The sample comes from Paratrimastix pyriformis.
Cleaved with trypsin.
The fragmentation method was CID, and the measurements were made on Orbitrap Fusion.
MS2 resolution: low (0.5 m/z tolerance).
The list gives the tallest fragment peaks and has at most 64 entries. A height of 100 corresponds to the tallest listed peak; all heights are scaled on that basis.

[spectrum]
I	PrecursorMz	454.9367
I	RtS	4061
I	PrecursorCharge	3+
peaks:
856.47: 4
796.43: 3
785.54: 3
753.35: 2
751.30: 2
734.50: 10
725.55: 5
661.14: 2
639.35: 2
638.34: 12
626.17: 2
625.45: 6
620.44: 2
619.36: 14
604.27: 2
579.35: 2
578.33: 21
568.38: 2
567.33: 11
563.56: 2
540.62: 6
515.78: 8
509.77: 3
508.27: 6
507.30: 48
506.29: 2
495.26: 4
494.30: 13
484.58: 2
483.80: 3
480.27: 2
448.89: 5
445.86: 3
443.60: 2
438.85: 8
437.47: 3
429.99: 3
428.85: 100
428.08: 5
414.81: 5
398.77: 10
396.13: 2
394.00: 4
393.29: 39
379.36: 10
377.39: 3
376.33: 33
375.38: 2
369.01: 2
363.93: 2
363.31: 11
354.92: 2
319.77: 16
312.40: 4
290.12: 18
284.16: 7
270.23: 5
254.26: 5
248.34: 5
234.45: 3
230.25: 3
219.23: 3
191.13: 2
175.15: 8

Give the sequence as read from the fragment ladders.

The precursor m/z of 454.9367 at charge 3+ translates to a neutral mass of 1361.788 Da.

With water plus a proton (19.018) as the starting point, the y ladder from the C-terminus reads:
y1 376.33: +357.31 = K(+229.16)
y2 507.30: +130.97 = M
y3 578.33: +71.03 = A
y4 725.55: +147.22 = F
y5 796.43: +70.88 = A
MH+ minus the last y ion: 566.37 = an open gap

b ladder, read from the N-terminal end, beginning with a proton (1.007):
b? 567.33: +566.32 = an open gap
b? 638.34: +71.01 = A
b? 785.54: +147.20 = F
b? 856.47: +70.93 = A
Whole peptide (MH+, less water) minus the last b ion: 488.31 = possibly K(+229.16) + M

Result: [566.32 Da]AFAMK[TMT6plex], incomplete where a mass is shown.

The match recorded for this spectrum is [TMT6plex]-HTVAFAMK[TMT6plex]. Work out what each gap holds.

566.32 = [TMT6plex]-HTV (calculated 566.338)
The peptide's calculated mass is 1361.790 Da.

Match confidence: 99%
Fragment ions: 376.33 is y1, 507.30 is y2, 578.33 is y3, 290.12 is y3++, 725.55 is y4, 363.31 is y4++, 796.43 is y5, 398.77 is y5++, 567.33 is b3, 638.34 is b4, 319.77 is b4++, 785.54 is b5, 393.29 is b5++, 856.47 is b6, 428.85 is b6++, 494.30 is b7++, 377.39 is y1 iso1, 508.27 is y2 iso1, 568.38 is b3 iso1, 579.35 is y3 iso1, 639.35 is b4 iso1